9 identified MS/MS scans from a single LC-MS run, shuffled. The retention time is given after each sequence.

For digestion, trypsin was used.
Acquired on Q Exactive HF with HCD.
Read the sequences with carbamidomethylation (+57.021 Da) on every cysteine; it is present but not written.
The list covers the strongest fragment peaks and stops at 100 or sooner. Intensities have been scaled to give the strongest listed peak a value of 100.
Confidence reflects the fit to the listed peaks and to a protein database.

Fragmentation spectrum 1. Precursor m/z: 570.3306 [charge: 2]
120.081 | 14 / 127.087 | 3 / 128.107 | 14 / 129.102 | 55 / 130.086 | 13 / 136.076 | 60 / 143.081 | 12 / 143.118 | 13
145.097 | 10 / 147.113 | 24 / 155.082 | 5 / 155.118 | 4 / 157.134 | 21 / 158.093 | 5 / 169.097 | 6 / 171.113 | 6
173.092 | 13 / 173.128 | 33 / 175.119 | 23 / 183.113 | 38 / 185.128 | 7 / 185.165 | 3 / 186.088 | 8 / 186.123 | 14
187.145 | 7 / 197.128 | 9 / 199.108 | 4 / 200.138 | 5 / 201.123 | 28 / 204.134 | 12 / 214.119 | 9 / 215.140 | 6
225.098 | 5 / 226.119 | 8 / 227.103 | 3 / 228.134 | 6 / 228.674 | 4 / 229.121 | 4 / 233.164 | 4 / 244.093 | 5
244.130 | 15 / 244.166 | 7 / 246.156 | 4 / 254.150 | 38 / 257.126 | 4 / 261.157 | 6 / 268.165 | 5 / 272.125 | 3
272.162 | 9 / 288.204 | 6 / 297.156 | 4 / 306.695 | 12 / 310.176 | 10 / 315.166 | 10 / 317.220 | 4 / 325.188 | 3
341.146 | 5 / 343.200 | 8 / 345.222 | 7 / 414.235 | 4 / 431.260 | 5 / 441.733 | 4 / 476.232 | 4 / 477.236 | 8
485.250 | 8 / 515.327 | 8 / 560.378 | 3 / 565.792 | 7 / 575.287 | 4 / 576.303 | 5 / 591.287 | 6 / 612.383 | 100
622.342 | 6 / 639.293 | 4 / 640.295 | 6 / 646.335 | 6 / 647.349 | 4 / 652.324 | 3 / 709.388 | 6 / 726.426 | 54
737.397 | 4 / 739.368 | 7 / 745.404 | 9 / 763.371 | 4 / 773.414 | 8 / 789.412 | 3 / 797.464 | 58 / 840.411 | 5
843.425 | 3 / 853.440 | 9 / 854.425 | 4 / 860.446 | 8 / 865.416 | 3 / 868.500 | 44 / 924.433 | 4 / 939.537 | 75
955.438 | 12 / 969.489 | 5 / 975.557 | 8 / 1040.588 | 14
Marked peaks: int. PG-CO = 127.087, int. AA = 143.081, int. GI-CO = 143.118, int. TA-CO = 145.097, int. PG = 155.082, y1-NH3 = 158.093, int. GI = 171.113, int. TA = 173.092, a2 = 173.128, y1 = 175.119, b2-H2O = 183.113, int. AN = 186.088, b2 = 201.123, int. AAA = 214.119, int. TAA-H2O = 226.119, int. TAA = 244.130, a3 = 244.166, y2 = 246.156, b3-H2O = 254.150, int. AAN = 257.126, int. PGI = 268.165, b3 = 272.162, y6^2 = 306.695, int. TAAA = 315.166, b4-H2O = 325.188, b4 = 343.200, y3 = 345.222, b5 = 414.235, y5 = 515.327, y6 = 612.383, y7 = 726.426, y8 = 797.464, y9 = 868.500, y10 = 939.537, y11 = 1040.588
Sequences that fit:
#1 VTAAANPGIVAR, probability 0.99
RT (min): 22.0

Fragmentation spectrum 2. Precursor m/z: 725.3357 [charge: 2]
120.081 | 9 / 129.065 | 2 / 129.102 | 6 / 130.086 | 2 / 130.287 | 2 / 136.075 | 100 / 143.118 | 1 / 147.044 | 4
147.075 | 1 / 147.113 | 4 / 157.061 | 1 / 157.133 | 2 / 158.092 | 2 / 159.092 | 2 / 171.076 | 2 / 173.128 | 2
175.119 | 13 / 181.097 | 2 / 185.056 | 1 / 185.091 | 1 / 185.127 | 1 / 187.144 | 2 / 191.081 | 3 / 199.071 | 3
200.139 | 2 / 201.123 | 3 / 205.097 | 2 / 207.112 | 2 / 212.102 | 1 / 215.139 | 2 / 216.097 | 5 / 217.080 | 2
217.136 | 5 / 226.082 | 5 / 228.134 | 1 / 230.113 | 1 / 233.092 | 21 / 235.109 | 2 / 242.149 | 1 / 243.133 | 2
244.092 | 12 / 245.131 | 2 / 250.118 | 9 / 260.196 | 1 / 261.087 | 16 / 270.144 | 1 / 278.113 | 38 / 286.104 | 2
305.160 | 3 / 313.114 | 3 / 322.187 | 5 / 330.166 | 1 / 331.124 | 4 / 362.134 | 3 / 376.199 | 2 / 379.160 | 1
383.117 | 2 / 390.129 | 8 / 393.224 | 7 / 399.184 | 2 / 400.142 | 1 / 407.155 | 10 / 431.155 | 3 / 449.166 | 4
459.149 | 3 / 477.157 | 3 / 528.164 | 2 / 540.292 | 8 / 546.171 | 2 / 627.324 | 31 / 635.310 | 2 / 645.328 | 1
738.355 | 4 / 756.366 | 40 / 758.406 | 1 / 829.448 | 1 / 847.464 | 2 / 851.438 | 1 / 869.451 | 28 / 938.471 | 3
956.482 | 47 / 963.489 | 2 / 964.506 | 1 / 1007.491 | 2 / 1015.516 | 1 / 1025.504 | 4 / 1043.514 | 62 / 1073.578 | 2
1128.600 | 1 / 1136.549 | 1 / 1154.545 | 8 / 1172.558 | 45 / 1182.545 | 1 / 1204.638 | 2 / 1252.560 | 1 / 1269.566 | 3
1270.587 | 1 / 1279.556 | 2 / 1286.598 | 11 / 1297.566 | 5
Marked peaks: immonium F = 120.081, immonium Y = 136.075, y1-NH3 = 158.092, int. SL-CO = 173.128, y1 = 175.119, int. ES-H2O = 199.071, int. SL = 201.123, int. SF-CO = 207.112, int. LE-CO = 215.139, int. NE-CO = 216.097, int. ES = 217.080, int. NE-H2O = 226.082, int. SF = 235.109, int. LE = 243.133, int. NE = 244.092, a2 = 250.118, b2-NH3 = 261.087, b2 = 278.113, y2-NH3 = 305.160, int. NES-H2O = 313.114, y2 = 322.187, int. SLE = 330.166, int. NES = 331.124, y3-NH3 = 376.199, a3 = 379.160, b3-NH3 = 390.129, y3 = 393.224, b3 = 407.155, b4-NH3 = 477.157, y4 = 540.292, y5 = 627.324, y6-H2O = 738.355, y6 = 756.366, y7-H2O = 851.438, y7 = 869.451, y8-H2O = 938.471, y8 = 956.482, y9-H2O = 1025.504, y9 = 1043.514, y10-H2O = 1154.545, y10 = 1172.558, y11-NH3 = 1269.566, y11 = 1286.598
Sequences that fit:
#1 YNESSLESFAFR, probability 0.99
RT (min): 39.7

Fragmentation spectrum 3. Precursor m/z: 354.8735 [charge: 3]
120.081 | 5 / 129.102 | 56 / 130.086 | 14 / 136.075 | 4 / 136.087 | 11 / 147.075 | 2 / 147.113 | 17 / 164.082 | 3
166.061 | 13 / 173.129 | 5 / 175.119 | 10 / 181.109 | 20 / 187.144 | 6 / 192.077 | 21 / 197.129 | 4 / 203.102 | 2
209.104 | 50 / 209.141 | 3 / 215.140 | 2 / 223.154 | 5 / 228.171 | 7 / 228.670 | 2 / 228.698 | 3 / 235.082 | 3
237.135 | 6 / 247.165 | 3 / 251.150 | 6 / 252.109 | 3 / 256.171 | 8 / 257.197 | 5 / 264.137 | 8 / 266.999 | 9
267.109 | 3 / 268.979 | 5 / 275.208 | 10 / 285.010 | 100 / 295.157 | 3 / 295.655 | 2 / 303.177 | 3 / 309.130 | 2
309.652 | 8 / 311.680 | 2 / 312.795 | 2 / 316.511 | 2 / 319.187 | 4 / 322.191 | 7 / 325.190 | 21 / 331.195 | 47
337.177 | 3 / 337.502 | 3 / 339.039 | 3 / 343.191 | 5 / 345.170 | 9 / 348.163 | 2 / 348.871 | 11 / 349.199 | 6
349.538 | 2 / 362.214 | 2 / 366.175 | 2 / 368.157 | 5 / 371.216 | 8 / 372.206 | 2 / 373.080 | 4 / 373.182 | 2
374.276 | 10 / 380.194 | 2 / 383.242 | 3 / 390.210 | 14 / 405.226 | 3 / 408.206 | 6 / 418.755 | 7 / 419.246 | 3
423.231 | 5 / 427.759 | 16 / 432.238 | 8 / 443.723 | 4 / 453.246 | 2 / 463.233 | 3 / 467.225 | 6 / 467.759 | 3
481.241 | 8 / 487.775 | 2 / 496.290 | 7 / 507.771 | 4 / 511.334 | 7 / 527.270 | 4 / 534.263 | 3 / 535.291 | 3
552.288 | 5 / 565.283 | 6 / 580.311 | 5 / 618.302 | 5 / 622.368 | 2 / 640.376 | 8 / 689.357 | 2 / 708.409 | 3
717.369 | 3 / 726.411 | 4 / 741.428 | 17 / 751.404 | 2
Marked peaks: y1-H2O = 129.102, y1-NH3 = 130.086, y1 = 147.113, a2 = 181.109, b2 = 209.104, y4^2 = 256.171, y2-H2O = 257.197, y2 = 275.208, b3 = 322.191, y8^3 = 331.195, b6^2 = 345.170, parent-H2O^3 = 348.871, parent-NH3^3 = 349.199, y6-H2O^2 = 362.214, int. EHV = 366.175, int. TEH = 368.157, y6^2 = 371.216, y3 = 374.276, b4-H2O = 405.226, y7-H2O^2 = 418.755, y7-NH3^2 = 419.246, b4 = 423.231, y7^2 = 427.759, int. TEHV = 467.225, int. HLTE = 481.241, y8-NH3^2 = 487.775, y8^2 = 496.290, y4 = 511.334, b5-H2O = 534.263, b5 = 552.288, y5-H2O = 622.368, y5 = 640.376, y6 = 741.428
Sequences that fit:
#1 AHLTEHVKK, probability 0.99
RT (min): 11.6

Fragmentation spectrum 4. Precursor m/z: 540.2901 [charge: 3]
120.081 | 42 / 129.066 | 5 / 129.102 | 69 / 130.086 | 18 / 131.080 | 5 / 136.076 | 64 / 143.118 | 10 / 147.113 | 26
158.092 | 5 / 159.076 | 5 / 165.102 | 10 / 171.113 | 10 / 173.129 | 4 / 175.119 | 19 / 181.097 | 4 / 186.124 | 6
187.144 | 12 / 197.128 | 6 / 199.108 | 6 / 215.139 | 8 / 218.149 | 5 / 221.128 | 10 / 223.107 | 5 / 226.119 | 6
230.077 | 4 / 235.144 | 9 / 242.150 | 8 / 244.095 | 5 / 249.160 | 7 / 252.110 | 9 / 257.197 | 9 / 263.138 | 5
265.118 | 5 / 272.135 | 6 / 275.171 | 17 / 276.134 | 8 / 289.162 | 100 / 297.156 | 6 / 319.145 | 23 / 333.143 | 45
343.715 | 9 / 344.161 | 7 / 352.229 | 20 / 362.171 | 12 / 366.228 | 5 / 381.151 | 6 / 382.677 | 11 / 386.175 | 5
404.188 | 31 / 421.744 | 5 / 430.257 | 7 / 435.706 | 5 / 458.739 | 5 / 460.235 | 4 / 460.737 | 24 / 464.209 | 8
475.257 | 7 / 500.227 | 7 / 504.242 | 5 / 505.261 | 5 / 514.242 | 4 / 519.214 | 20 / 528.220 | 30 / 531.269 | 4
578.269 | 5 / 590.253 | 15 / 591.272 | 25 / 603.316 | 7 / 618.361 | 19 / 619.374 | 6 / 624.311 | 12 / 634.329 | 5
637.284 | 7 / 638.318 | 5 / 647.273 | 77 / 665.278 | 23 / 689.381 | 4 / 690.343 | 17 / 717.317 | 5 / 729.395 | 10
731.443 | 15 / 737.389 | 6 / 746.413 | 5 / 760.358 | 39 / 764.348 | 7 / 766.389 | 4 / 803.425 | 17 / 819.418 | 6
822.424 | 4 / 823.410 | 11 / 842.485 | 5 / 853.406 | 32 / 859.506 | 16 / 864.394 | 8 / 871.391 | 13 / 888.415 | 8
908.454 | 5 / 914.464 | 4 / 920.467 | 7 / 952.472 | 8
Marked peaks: int. GA = 129.066, b2^2 = 129.102, immonium Y = 136.076, int. LG-CO = 143.118, y1-NH3 = 158.092, int. LG = 171.113, y1 = 175.119, int. PT-H2O = 181.097, int. PT = 199.108, int. N(deam)N = 230.077, int. IQ = 242.150, int. GAD = 244.095, b2 = 257.197, int. TY = 265.118, y2-NH3 = 272.135, y2 = 289.162, int. PTY-H2O = 344.161, int. PTY = 362.171, b6^2 = 366.228, y3-H2O = 386.175, y3 = 404.188, b7-NH3^2 = 421.744, b7^2 = 430.257, y8-H2O^2 = 435.706, int. PTYI = 475.257, y4 = 519.214, y5 = 590.253, int. PTYIQ = 603.316, b5 = 618.361, y6 = 647.273, b6 = 731.443, y7 = 760.358, b7 = 859.506, y8-NH3 = 871.391, y8 = 888.415
Sequences that fit:
#1 KKPTYIQLGADN(deam)NR, probability 0.99
RT (min): 21.4

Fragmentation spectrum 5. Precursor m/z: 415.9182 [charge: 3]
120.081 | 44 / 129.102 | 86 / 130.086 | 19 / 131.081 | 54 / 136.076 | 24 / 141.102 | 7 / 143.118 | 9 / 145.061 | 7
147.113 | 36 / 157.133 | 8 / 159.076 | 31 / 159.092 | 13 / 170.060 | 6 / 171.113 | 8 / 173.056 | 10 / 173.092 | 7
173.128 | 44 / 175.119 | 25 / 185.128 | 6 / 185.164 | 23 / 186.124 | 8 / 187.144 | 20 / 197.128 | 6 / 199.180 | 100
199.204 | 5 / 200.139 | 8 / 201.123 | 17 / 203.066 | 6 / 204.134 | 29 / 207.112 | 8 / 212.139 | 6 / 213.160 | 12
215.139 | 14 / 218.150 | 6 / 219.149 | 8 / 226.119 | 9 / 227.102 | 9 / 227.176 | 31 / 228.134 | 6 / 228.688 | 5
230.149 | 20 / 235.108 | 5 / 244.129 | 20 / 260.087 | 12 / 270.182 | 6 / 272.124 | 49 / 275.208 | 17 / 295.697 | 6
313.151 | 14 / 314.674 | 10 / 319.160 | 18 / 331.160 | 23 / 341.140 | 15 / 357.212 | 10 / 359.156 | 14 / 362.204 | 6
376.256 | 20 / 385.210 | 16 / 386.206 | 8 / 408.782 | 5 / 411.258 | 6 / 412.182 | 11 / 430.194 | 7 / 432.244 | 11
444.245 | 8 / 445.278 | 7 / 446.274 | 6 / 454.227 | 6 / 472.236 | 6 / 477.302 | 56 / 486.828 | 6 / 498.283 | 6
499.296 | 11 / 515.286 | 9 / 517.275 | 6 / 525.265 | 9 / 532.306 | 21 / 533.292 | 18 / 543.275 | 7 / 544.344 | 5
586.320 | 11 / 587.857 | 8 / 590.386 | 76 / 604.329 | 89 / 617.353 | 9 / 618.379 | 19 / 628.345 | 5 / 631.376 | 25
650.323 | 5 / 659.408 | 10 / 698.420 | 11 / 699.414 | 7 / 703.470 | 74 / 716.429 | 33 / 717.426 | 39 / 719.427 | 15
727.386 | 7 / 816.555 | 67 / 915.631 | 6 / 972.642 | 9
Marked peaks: y1-H2O = 129.102, y1-NH3 = 130.086, a2 = 131.081, y1 = 147.113, b2 = 159.076, y4-H2O^2 = 230.149, int. SN(deam)G = 260.087, int. GVI = 270.182, int. N(deam)GV = 272.124, y2 = 275.208, y5^2 = 295.697, int. SN(deam)GV = 359.156, y3 = 376.256, int. N(deam)GVI = 385.210, y7^2 = 408.782, b5-H2O = 412.182, b5 = 430.194, y4 = 477.302, y9^2 = 486.828, b6-H2O = 525.265, b6 = 543.275, y10^2 = 544.344, y11^2 = 587.857, y5 = 590.386, y6 = 703.470, y7 = 816.555, y8 = 915.631, y9 = 972.642
Sequences that fit:
#1 ASN(deam)GVIIITTKK, probability 0.85
#2 ASN(deam)GVILITTKK, probability 0.10
RT (min): 26.2

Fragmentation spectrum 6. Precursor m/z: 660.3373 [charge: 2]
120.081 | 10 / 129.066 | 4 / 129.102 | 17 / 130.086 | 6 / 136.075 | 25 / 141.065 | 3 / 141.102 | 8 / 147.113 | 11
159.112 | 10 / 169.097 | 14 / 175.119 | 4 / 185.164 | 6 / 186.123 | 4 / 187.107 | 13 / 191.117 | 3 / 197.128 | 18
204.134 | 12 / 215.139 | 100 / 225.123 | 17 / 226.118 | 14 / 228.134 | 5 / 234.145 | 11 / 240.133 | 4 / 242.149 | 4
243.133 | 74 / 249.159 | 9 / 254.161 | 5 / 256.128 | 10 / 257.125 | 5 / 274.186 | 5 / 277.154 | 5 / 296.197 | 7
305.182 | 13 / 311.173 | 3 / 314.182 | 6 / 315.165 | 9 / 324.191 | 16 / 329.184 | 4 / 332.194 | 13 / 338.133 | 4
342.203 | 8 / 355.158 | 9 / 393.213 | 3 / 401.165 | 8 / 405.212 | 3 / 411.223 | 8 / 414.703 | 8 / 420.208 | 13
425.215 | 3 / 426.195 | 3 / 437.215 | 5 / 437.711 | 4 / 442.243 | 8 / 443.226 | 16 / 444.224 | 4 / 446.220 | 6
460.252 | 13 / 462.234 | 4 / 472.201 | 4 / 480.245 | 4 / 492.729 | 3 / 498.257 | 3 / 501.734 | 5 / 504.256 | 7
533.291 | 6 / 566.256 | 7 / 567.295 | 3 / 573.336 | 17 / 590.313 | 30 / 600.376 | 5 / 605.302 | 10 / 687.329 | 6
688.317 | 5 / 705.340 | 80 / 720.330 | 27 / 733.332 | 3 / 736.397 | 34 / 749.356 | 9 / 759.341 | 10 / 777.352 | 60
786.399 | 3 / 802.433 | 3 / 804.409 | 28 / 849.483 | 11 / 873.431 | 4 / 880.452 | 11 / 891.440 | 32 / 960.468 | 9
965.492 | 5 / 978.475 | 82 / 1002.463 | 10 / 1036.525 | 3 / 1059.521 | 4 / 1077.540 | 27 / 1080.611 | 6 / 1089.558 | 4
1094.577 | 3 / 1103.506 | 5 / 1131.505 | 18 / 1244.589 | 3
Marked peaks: y1-H2O = 129.102, y1-NH3 = 130.086, y1 = 147.113, int. VS-CO = 159.112, int. VS-H2O = 169.097, int. VS = 187.107, a2 = 215.139, b2-H2O = 225.123, y2 = 234.145, b2 = 243.133, y3 = 305.182, b3-H2O = 324.191, b3 = 342.203, int. N(deam)GLD = 401.165, b4-H2O = 411.223, y4 = 420.208, y9-H2O^2 = 437.215, y9-NH3^2 = 437.711, y9^2 = 446.220, b5-H2O = 498.257, y5 = 533.291, y6 = 590.313, y7-H2O = 687.329, y7-NH3 = 688.317, y7 = 705.340, y8-H2O = 786.399, y8 = 804.409, y9-H2O = 873.431, y9 = 891.440, y10-H2O = 960.468, y10 = 978.475, y11-H2O = 1059.521, y11 = 1077.540
Sequences that fit:
#1 ELVSSVN(deam)GLDASK, probability 0.99
RT (min): 28.9

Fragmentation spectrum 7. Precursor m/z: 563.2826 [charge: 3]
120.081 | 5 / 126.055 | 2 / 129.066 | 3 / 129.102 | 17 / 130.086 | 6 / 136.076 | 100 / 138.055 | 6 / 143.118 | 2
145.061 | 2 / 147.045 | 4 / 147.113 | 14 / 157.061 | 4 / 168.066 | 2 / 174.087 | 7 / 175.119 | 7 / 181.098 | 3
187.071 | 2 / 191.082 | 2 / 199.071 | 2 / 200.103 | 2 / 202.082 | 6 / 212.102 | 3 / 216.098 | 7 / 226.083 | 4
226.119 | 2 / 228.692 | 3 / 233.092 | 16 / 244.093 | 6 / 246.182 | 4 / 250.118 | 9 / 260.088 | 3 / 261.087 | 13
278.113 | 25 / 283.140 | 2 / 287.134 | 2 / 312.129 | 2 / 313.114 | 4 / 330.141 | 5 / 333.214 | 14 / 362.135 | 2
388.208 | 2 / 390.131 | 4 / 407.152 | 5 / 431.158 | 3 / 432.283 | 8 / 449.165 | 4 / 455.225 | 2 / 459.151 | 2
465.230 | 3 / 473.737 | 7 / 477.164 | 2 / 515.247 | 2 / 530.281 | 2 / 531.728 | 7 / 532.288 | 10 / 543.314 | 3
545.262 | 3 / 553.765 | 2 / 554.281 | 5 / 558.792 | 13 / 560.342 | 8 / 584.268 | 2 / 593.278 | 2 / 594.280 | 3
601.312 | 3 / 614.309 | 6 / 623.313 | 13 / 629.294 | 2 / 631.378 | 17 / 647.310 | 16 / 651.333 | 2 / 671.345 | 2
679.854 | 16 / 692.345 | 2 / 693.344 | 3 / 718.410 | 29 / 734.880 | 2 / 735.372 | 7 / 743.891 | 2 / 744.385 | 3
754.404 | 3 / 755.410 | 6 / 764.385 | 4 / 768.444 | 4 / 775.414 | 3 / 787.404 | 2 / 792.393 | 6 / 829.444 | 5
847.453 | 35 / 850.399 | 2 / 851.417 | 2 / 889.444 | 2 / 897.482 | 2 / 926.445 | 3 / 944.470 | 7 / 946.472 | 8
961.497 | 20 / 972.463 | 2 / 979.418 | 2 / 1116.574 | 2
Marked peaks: a2 = 174.087, y1 = 175.119, b2 = 202.082, b3-H2O = 312.129, b3-NH3 = 313.114, b3 = 330.141, y7^2 = 388.208, y9-NH3^2 = 465.230, y9^2 = 473.737, y5-NH3 = 515.247, y10^2 = 530.281, y5 = 532.288, y11^2 = 558.792, y12-H2O^2 = 614.309, y12^2 = 623.313, b6 = 629.294, y6 = 647.310, y13-NH3^2 = 671.345, y13^2 = 679.854, y14-H2O^2 = 734.880, y14-NH3^2 = 735.372, y14^2 = 743.891, y7 = 775.414, y15^2 = 787.404, y8 = 889.444, y9 = 946.472, y11 = 1116.574
Sequences that fit:
#1 NSQLEGIGNKN(deam)GQATR, probability 0.99
RT (min): 16.6

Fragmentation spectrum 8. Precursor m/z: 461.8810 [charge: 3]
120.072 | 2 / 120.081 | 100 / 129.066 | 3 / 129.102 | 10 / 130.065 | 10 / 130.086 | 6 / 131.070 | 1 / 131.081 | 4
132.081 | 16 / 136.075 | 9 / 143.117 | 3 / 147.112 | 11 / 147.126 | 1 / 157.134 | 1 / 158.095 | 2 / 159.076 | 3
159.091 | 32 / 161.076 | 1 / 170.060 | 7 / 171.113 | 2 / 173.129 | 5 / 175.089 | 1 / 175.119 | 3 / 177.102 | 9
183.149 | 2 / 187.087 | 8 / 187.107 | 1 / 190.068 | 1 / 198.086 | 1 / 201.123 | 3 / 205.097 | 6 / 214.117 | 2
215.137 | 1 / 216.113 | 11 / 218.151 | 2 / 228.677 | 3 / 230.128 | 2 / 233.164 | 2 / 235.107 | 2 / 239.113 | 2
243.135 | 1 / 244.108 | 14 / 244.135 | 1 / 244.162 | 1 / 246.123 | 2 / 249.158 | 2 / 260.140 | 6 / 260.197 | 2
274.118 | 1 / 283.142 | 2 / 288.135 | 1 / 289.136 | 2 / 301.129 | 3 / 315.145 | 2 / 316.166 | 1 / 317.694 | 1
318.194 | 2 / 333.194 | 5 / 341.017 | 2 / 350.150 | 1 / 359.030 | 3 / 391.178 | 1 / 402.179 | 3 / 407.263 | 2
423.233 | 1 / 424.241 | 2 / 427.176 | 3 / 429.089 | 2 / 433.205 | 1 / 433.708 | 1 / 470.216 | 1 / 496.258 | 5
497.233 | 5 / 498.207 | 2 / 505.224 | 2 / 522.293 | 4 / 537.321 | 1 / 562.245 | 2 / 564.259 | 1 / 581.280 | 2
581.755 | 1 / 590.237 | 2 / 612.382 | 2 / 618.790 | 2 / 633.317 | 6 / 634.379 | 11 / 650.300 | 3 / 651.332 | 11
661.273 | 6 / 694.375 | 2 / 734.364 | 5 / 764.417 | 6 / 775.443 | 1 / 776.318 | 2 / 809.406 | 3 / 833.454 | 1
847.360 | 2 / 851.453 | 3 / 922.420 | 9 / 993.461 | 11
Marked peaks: immonium F = 120.081, int. AG = 129.066, y1-H2O = 129.102, y1-NH3 = 130.086, immonium Y = 136.075, y1 = 147.112, immonium W = 159.091, a2 = 177.102, b2-H2O = 187.087, b2 = 205.097, int. GW-CO = 216.113, int. TH = 239.113, int. GW = 244.108, int. HY = 301.129, int. GWA = 315.145, y2-NH3 = 316.166, y2 = 333.194, int. YW = 350.150, b3 = 391.178, int. THY = 402.179, int. GMTH = 427.176, y6^2 = 433.205, y6^2 isotope = 433.708, y3 = 496.258, y8^2 = 497.233, y9-NH3^2 = 581.755, y10^2 = 618.790, y4 = 633.317, y5 = 734.364, y7 = 922.420, y8 = 993.461
Sequences that fit:
#1 FGWAGMTHYWK, probability 0.99
RT (min): 39.8

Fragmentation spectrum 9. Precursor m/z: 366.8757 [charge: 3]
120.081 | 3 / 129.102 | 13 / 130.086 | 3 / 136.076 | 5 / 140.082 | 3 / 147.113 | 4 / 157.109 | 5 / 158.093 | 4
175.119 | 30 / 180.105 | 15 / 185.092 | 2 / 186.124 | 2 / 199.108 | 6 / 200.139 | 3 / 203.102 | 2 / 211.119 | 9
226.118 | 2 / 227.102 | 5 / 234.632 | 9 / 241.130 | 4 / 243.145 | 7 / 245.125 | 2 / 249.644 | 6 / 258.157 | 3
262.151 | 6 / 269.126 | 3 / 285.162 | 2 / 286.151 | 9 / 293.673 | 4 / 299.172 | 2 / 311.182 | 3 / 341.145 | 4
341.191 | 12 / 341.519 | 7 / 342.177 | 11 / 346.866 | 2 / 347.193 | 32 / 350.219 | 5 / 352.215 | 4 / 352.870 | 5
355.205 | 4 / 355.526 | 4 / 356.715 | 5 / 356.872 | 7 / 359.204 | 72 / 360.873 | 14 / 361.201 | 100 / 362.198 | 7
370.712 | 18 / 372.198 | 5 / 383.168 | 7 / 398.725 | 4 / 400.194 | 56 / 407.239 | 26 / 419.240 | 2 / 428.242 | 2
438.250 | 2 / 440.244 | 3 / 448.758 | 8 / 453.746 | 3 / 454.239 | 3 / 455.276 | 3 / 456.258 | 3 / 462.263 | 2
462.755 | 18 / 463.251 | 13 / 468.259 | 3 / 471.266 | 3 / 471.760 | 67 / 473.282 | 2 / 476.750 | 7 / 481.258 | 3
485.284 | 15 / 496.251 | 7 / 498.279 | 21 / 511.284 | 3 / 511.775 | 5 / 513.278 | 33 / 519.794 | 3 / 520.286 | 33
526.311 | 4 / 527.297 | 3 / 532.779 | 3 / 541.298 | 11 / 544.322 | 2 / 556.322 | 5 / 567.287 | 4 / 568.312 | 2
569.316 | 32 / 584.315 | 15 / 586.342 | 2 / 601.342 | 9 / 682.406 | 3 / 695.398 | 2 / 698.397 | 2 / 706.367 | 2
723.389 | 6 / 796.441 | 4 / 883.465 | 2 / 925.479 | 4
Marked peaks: y1-H2O = 157.109, y1-NH3 = 158.093, y1 = 175.119, y3^2 = 180.105, int. PS = 185.092, y2-NH3 = 245.125, y4-NH3^2 = 249.644, y4^2 = 258.157, y2 = 262.151, b2-NH3 = 269.126, y5-NH3^2 = 285.162, b2 = 286.151, y5^2 = 293.673, int. NIA = 299.172, y3-H2O = 341.191, y3-NH3 = 342.177, y6^2 = 350.219, y3 = 359.204, parent-H2O^3 = 360.873, parent-NH3^3 = 361.201, b6-NH3^2 = 362.198, b6^2 = 370.712, a3 = 372.198, b3-NH3 = 383.168, y7-NH3^2 = 398.725, b3 = 400.194, y7^2 = 407.239, b7^2 = 419.240, b8-H2O^2 = 453.746, b8-NH3^2 = 454.239, int. NIAR = 455.276, b8^2 = 462.755, y8-NH3^2 = 463.251, y8^2 = 471.760, a4 = 485.284, b4-NH3 = 496.251, y4-NH3 = 498.279, b4 = 513.278, a5 = 556.322, b5-NH3 = 567.287, y5-NH3 = 569.316, b5 = 584.315, y5 = 586.342, y6-NH3 = 682.406, b6-NH3 = 723.389, y7-NH3 = 796.441, y8-NH3 = 925.479
Sequences that fit:
#1 RENIARPSR, probability 0.99
RT (min): 12.2